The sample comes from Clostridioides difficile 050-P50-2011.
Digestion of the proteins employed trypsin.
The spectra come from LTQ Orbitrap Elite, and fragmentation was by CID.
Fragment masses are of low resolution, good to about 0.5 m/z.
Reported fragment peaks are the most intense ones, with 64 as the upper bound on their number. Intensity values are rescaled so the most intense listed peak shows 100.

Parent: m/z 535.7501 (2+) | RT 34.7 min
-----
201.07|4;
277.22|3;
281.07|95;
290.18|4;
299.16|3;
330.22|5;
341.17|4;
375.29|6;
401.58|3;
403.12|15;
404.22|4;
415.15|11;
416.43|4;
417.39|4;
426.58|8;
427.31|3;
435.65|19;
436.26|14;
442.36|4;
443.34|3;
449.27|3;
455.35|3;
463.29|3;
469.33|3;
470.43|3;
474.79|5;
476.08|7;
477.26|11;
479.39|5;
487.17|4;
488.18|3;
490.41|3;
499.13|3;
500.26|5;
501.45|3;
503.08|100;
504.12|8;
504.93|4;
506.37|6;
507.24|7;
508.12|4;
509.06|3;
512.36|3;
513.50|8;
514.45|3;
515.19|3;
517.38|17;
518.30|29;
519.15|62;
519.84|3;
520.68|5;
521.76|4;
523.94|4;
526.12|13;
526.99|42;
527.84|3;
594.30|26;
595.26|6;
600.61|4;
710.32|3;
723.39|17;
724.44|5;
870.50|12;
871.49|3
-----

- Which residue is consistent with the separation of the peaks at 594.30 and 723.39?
  Gap of 129.09 observed, consistent with residue mass 129.04 for glutamate (E).

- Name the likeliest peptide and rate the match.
  LSFESAM[Oxidation]NR [secure]

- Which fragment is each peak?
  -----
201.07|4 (b(2)+);
277.22|3 (unassigned);
281.07|95 (unassigned);
290.18|4 (unassigned);
299.16|3 (unassigned);
330.22|5 (b(3)-H2O+);
341.17|4 (unassigned);
375.29|6 (unassigned);
401.58|3 (unassigned);
403.12|15 (unassigned);
404.22|4 (unassigned);
415.15|11 (unassigned);
416.43|4 (unassigned);
417.39|4 (unassigned);
426.58|8 (unassigned);
427.31|3 (unassigned);
435.65|19 (y(7)++);
436.26|14 (y(3)+);
442.36|4 (unassigned);
443.34|3 (unassigned);
449.27|3 (unassigned);
455.35|3 (unassigned);
463.29|3 (unassigned);
469.33|3 (unassigned);
470.43|3 (unassigned);
474.79|5 (unassigned);
476.08|7 (unassigned);
477.26|11 (b(4)+);
479.39|5 (unassigned);
487.17|4 (unassigned);
488.18|3 (unassigned);
490.41|3 (unassigned);
499.13|3 (unassigned);
500.26|5 (unassigned);
501.45|3 (unassigned);
503.08|100 (unassigned);
504.12|8 (unassigned);
504.93|4 (unassigned);
506.37|6 (unassigned);
507.24|7 (y(4)+);
508.12|4 (unassigned);
509.06|3 (unassigned);
512.36|3 (unassigned);
513.50|8 (unassigned);
514.45|3 (unassigned);
515.19|3 (unassigned);
517.38|17 (unassigned);
518.30|29 (unassigned);
519.15|62 (unassigned);
519.84|3 (unassigned);
520.68|5 (unassigned);
521.76|4 (unassigned);
523.94|4 (unassigned);
526.12|13 (unassigned);
526.99|42 (precursor-H2O++);
527.84|3 (unassigned);
594.30|26 (y(5)+);
595.26|6 (y(5)+ iso1);
600.61|4 (unassigned);
710.32|3 (unassigned);
723.39|17 (y(6)+);
724.44|5 (y(6)+ iso1);
870.50|12 (y(7)+);
871.49|3 (y(7)+ iso1)
-----

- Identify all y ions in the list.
  y3, y4, y5, y6 and y7.

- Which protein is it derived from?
  Aspartate carbamoyltransferase catalytic subunit (pyrB, Q18CS8), residues 57 to 65.

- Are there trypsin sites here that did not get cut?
  Zero.